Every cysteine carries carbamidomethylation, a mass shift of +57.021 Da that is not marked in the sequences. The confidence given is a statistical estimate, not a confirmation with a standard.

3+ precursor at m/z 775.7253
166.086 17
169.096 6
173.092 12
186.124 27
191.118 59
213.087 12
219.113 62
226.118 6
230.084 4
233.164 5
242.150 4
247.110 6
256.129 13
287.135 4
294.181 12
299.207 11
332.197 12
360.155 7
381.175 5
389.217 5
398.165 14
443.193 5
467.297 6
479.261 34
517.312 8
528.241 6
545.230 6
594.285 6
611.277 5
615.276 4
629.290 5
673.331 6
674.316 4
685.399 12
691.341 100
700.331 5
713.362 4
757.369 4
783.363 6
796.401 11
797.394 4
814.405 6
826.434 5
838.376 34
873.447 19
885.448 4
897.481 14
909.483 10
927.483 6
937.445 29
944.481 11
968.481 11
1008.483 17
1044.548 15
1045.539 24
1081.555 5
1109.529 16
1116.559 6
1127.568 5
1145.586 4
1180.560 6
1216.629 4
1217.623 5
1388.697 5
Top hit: AFIGKPAPDFTATAVM[Oxidation]PDGQFK
How sure: 0.99
Other candidates: n/a
Modified residues: oxidation on M16; Monoisotopic mass: 2324.1511 Da; Intensity explained: 77%; Measured neutral mass: 2324.154 Da
Identified fragments: 294.18 -> y2; 479.26 -> y4; 594.29 -> y5; 691.34 -> y6; 838.38 -> y7; 937.45 -> y8; 1008.48 -> y9; 1109.53 -> y10; 1180.56 -> y11; 1127.57 -> y21^2; 219.11 -> b2; 332.20 -> b3; 389.22 -> b4; 517.31 -> b5; 685.40 -> b7; 897.48 -> b9; 1044.55 -> b10; 1145.59 -> b11; 1216.63 -> b12; 673.33 -> y6-H2O; 674.32 -> y6-NH3; 873.45 -> y8-CH4SO; 944.48 -> y9-CH4SO; 1116.56 -> y11-CH4SO; 191.12 -> a2; 169.10 -> int PA; 173.09 -> int TA; 186.12 -> int GK; 213.09 -> int PD; 247.11 -> int VM[Oxidation]; 299.21 -> int IGK; 360.16 -> int PDF; 381.18 -> int PAPD; 398.17 -> int PDGQ; 528.24 -> int PAPDF; 629.29 -> int PAPDFT; 1217.62 -> b12 iso1

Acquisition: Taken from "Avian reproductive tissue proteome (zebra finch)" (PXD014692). This sample is of Taeniopygia guttata origin. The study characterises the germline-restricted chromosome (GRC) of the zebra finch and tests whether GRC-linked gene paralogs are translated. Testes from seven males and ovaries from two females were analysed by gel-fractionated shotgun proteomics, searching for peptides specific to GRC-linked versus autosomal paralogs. Sample conditions: run type: fraction series; extract: RIPA buffer protein extract, SDS-PAGE in-gel tryptic digest. Peptides were generated by digestion with trypsin. The fragmentation method was HCD, and the measurements were made on Q Exactive.